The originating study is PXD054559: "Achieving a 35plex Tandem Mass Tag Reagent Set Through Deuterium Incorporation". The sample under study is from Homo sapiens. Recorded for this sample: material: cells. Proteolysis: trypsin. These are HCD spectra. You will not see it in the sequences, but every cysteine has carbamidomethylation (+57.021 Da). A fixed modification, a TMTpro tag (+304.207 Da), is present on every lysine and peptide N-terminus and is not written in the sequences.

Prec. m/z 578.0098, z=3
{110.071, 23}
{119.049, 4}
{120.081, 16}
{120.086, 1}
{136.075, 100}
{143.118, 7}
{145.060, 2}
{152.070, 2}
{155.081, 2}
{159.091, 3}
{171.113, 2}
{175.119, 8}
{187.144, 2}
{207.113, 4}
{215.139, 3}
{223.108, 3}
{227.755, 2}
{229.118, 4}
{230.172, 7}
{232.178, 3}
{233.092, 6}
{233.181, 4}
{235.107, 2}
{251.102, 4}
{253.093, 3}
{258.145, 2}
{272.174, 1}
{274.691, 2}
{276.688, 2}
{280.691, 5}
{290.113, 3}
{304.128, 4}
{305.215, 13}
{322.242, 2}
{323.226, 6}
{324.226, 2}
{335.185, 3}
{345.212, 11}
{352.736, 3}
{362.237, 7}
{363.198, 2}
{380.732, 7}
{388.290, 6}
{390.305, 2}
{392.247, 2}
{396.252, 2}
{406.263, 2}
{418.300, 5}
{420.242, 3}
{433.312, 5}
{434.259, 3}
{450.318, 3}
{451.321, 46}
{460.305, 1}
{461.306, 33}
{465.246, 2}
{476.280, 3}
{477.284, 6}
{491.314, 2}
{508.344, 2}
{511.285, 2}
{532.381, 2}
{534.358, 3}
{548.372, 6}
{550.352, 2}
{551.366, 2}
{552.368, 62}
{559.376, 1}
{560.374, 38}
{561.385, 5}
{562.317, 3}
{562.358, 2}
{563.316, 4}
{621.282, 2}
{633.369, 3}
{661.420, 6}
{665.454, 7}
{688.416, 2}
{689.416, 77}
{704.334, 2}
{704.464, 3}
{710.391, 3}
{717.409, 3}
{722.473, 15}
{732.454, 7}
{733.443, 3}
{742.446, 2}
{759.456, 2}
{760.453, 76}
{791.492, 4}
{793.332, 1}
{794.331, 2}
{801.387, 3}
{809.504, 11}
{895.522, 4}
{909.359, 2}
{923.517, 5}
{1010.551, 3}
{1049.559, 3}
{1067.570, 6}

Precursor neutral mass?
Neutral mass = 3 × (m/z − 1.00728) = 1731.008 Da.

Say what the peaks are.
451.321: y1 | 552.368: y2 | 276.688: y2^2 | 665.454: y3 | 722.473: y4 | 809.504: y5 | 362.237: b1 | 461.306: b2 | 560.374: b3 | 689.416: b4 | 760.453: b5 | 923.517: b6 | 1010.551: b7 | 1067.570: b8 | 534.358: y2-H2O | 324.226: y3-H2O^2 | 704.464: y4-H2O | 352.736: y4-H2O^2 | 791.492: y5-H2O | 396.252: y5-H2O^2 | 742.446: b5-H2O | 1049.559: b8-H2O | 433.312: a2 | 532.381: a3 | 661.420: a4 | 732.454: a5 | 895.522: a6 | 143.118: internal-GL-CO | 145.060: internal-SG | 171.113: internal-GL | 187.144: internal-LT-CO | 207.113: internal-AY-CO | 215.139: internal-LT | 223.108: internal-YS-CO | 229.118: internal-VE | 233.092: internal-YS-H2O | 235.107: internal-AY | 251.102: internal-YS | 258.145: internal-SGL | 136.075: Imm-Y | 305.215: cleaved tag

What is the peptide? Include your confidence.
GVVEAYSGLTK (0.99)

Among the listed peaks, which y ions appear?
y1, y2, y3, y4 and y5.